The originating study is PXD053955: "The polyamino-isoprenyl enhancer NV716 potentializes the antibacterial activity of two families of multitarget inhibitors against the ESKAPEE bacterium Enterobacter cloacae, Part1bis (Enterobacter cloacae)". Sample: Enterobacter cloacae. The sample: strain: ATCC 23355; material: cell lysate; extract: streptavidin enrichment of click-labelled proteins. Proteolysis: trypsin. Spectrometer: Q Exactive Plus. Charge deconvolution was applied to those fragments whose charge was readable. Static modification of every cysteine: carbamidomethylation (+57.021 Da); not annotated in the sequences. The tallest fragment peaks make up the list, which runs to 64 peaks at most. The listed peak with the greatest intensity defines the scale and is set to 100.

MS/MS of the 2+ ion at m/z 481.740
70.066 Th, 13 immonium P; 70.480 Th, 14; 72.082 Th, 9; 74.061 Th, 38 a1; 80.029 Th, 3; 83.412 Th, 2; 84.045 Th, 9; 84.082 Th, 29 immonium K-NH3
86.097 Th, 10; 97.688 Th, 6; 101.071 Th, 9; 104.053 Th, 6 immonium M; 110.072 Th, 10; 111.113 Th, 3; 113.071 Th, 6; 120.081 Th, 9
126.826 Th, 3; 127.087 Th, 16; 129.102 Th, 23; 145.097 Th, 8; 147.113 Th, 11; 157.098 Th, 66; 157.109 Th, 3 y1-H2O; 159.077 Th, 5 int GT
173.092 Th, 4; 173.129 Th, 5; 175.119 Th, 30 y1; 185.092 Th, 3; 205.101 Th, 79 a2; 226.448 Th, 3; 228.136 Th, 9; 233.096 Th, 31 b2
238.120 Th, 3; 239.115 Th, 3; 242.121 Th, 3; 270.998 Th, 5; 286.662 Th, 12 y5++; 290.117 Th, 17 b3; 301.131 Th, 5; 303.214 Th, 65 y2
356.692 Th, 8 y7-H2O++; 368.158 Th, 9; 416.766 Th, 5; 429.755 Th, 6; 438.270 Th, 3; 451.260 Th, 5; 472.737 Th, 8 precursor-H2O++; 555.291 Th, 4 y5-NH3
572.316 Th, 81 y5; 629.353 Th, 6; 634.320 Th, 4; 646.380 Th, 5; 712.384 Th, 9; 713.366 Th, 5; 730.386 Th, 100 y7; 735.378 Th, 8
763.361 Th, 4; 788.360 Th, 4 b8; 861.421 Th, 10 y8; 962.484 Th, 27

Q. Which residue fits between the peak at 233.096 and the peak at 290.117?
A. That is a gap of 57.021, so it matches glycine (G) (residue mass 57.021).

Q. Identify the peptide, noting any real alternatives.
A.
#1 TMGTPGDKR, 99%